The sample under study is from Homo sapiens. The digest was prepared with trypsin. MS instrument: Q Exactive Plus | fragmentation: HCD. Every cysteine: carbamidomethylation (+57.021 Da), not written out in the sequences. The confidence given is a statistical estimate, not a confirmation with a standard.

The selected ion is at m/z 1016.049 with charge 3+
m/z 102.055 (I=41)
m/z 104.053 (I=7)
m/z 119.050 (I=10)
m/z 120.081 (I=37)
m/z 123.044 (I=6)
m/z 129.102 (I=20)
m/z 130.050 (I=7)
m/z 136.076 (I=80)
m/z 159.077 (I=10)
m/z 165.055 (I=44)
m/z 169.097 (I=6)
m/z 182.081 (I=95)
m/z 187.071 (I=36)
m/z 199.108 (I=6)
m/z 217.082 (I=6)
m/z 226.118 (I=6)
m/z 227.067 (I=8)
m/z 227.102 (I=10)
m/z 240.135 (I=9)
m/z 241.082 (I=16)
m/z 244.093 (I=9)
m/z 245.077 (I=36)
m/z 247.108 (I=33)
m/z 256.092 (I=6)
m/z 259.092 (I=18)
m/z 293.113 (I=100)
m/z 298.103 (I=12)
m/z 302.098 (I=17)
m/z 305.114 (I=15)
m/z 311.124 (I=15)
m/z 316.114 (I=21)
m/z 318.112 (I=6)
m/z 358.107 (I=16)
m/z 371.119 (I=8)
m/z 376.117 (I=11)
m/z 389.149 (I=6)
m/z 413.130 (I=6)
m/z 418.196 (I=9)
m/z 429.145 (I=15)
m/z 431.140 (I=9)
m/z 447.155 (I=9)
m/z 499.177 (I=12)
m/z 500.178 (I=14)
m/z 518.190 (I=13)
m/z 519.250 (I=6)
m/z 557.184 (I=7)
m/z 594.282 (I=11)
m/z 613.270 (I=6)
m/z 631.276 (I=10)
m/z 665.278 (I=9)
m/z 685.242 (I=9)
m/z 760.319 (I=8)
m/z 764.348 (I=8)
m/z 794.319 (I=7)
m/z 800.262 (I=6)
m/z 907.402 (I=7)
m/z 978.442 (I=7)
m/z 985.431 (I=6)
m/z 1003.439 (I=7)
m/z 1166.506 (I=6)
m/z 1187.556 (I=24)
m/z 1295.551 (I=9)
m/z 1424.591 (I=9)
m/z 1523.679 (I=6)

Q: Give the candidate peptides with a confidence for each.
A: {"EDMAALEKDYEEVGADS[+79.9663]ADGEDEGEEY": "secure"}

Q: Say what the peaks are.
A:
102.055: a1
104.053: imm(M)
136.076: imm(Y)
159.077: internal-AD-CO
182.081: y1
187.071: internal-AD
217.082: a2
227.067: b2-H2O
241.082: internal-EE-H2O
244.093: internal-GAD
245.077: b2
259.092: internal-EE
293.113: y2-H2O
298.103: internal-EGE-H2O
302.098: internal-DGE
311.124: y2
316.114: internal-EGE
318.112: internal-DMA
358.107: b3-H2O
376.117: b3
389.149: internal-DMAA
429.145: b4-H2O
431.140: internal-GEDE
447.155: b4
500.178: b5-H2O
518.190: b5
613.270: b6-H2O
631.276: b6
760.319: b7
985.431: b9-H2O
1003.439: b9
1166.506: b10
1295.551: b11
1424.591: b12